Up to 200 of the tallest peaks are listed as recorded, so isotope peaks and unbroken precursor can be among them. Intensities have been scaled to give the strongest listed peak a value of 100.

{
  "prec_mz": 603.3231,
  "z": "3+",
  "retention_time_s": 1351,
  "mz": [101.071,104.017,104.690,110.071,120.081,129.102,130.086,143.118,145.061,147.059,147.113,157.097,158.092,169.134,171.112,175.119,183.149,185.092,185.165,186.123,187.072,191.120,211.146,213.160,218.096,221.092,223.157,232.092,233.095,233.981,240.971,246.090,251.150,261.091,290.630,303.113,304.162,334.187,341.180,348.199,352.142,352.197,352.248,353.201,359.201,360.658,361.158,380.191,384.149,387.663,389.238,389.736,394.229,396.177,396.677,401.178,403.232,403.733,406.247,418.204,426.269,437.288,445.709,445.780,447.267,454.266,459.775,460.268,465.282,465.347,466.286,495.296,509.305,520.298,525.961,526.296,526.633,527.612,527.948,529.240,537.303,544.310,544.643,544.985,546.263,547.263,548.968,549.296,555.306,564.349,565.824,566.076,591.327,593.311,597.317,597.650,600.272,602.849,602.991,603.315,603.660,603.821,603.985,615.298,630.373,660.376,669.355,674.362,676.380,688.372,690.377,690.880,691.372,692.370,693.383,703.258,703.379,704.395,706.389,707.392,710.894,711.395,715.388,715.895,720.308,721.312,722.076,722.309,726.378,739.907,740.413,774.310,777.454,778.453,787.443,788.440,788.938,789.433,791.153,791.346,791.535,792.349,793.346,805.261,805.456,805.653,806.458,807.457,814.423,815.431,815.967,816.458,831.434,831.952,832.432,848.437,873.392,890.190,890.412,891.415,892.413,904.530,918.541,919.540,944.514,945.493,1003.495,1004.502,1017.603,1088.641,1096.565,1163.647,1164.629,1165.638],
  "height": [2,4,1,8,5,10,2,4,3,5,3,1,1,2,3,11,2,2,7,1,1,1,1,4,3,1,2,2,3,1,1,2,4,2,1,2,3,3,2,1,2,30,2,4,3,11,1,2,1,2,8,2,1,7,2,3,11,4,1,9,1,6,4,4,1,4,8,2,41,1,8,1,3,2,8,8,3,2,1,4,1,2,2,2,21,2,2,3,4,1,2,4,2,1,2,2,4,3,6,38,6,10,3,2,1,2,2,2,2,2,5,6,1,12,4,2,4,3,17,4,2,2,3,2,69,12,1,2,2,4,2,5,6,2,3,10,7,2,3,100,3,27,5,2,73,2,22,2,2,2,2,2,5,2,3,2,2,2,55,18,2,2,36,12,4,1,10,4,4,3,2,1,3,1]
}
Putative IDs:
1. ITHIPSGVIVAC[Propionamide]QNER (0.90)
Modifications: propionamide on C12
Calculated monoisotopic mass: 1806.9411 Da
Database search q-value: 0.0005
Protein's organism: Akkermansia muciniphila
Order taken from the database: I1-H3, P5-G7
Annotated peaks: immonium Q at 101.071, immonium H at 110.071, internal-GV-CO at 129.102, internal-VA-CO at 143.118, internal-SG at 145.061, internal-GV at 157.097, y1-NH3 at 158.092, internal-VA at 171.112, y1 at 175.119, internal-IP-CO at 183.149, internal-PS at 185.092, internal-VI-CO at 185.165, internal-IP at 211.146, internal-VI at 213.160, internal-AC[Propionamide]-CO at 218.096, internal-HI-CO at 223.157, internal-AC[Propionamide] at 246.090, internal-HI at 251.150, internal-C[Propionamide]Q at 303.113, y2 at 304.162, b3-H2O at 334.187, internal-PSGV at 341.180, y5-NH3(2+) at 352.142, b3 at 352.197, b3 iso1 at 353.201, y5(2+) at 360.658, y5(2+) iso1 at 361.158, y6-NH3(2+) at 387.663, b8-H2O(2+) at 394.229, y6(2+) at 396.177, y6(2+) iso1 at 396.677, y3-NH3 at 401.178, b8(2+) at 403.232, b8(2+) iso1 at 403.733, y3 at 418.204, a4 at 437.288, y7(2+) at 445.709, b4-H2O at 447.267, internal-PSGVI at 454.266, b9(2+) at 459.775, b4 at 465.282, b4 iso1 at 466.286, b10(2+) at 509.305, y4-NH3 at 529.240, y4 at 546.263, y4 iso1 at 547.263, precursor-H2O(3+) at 597.317, precursor-H2O(3+) iso1 at 597.650, y11-NH3(2+) at 615.298, b7-H2O at 688.372, b7 at 706.389, b7 iso1 at 707.392, y5 at 720.308, y5 iso1 at 721.312, y5 iso2 at 722.309, y6-NH3 at 774.310, b8-H2O at 787.443, y6 at 791.346, y6 iso1 at 792.349, y6 iso2 at 793.346, b8 at 805.456, b8 iso1 at 806.458, b8 iso2 at 807.457, y7-NH3 at 873.392, y7 at 890.412, y7 iso1 at 891.415, y7 iso2 at 892.413, b9 at 918.541, b9 iso1 at 919.540, y8 at 1003.495, y8 iso1 at 1004.502, b10 at 1017.603, b11 at 1088.641

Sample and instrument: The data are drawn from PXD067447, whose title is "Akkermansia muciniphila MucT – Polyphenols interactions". The sample derives from Akkermansia muciniphila ATCC BAA-835. Sample conditions: strain: MucT (ATCC BAA-835); material: cells; medium: basal medium; treatment: vehicle control; time: 21 h. The protease used was trypsin. Fragmentation by HCD; spectra measured on Orbitrap Exploris 480.